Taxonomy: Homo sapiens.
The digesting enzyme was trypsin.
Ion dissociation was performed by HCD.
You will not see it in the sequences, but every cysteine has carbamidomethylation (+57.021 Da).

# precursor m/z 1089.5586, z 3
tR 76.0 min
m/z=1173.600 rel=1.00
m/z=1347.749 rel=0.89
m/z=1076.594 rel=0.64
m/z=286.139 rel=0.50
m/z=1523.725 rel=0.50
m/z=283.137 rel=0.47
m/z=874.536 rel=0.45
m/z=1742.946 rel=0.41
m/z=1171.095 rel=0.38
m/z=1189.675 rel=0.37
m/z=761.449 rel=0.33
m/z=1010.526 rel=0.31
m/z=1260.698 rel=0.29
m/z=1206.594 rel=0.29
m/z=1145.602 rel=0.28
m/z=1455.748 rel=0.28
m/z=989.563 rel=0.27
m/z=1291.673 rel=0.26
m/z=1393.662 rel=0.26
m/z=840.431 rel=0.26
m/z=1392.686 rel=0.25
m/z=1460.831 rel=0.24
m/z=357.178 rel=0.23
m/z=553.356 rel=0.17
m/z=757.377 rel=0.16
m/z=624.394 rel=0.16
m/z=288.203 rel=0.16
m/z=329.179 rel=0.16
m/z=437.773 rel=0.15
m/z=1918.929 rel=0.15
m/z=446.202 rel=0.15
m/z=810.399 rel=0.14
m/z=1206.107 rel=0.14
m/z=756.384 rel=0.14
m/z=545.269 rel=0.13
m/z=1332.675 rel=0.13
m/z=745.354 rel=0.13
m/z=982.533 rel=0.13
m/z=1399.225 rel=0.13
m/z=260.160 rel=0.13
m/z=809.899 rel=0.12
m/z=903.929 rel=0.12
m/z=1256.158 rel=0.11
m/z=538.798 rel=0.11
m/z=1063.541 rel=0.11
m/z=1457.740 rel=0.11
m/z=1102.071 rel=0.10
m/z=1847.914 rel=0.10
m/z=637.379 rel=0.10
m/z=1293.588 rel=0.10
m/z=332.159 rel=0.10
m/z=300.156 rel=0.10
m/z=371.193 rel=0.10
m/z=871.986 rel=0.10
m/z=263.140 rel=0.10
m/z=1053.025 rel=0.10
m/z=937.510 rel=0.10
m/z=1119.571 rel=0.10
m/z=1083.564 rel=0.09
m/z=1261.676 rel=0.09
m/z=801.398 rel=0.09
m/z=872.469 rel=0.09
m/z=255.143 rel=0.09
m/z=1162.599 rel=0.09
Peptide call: VADALTN(+0.98)AVAHVDDMPNALSALSDLHAHKLR
Probability: 0.45
Alternatives: VADALTNAVAHVDDMPN(+0.98)ALSALSDLHAHKLR 0.45; VADALTNAVAHVDDMPNALSALSDLHAHKLR as its M+1 isotope 0.10
Source protein: Hemoglobin subunit alpha (HBA1, P69905)
Precursor neutral mass: 3265.654 Da
Fragment annotation (best match):
  1347.749 y12
  1076.594 y9
  286.139 b3
  283.137 internal PNA
  874.536 y7
  1742.946 y16
  1189.675 y10
  761.449 y6
  1260.698 y11
  1145.602 b12-18
  1455.748 y27^2
  989.563 y8
  1393.662 b14
  1460.831 y13
  357.178 b4
  553.356 y4
  757.377 b8
  624.394 y5
  288.203 y2
  329.179 a4
  437.773 y7^2
  1206.107 y22^2
  1399.225 y26^2
  903.929 b18^2
  538.798 y9^2
  1102.071 y20^2
  300.156 internal DAL
  371.193 internal ADAL
  871.986 y16^2
  937.510 y17^2
  1083.564 precursor-18^3